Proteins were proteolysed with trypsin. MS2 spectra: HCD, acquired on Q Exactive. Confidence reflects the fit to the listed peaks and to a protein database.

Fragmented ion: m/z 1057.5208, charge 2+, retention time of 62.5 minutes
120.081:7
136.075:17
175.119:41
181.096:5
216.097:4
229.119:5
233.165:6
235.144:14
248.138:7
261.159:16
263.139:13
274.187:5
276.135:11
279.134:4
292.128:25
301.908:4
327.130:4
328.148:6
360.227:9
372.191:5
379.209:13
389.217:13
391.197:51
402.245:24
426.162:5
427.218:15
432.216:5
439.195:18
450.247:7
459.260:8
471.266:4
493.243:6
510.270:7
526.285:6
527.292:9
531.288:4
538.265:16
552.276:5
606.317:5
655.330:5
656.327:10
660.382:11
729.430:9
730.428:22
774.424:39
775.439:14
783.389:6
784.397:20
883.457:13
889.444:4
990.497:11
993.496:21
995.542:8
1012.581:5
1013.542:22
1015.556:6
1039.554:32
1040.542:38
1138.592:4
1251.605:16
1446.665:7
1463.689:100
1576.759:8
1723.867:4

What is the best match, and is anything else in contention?
VYQFLPDNFTDNPLAGFR, 0.99

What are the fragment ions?
y1 175.119
y3 379.209
y4 450.247
y6 660.382
y7 774.424
y8 889.444
y9 990.497
y11 1251.605
y13 1463.689
y14 1576.759
b2 263.139
b3 391.197
b4 538.265
y13-NH3 1446.665
a2 235.144
a4 510.270
int. FL-CO 233.165
int. QF-CO 248.138
int. FL 261.159
int. QF 276.135
int. YQ 292.128
int. PDN 327.130
int. QFL 389.217
int. YQF 439.195
immonium F 120.081
immonium Y 136.075

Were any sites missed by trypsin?
No missed sites.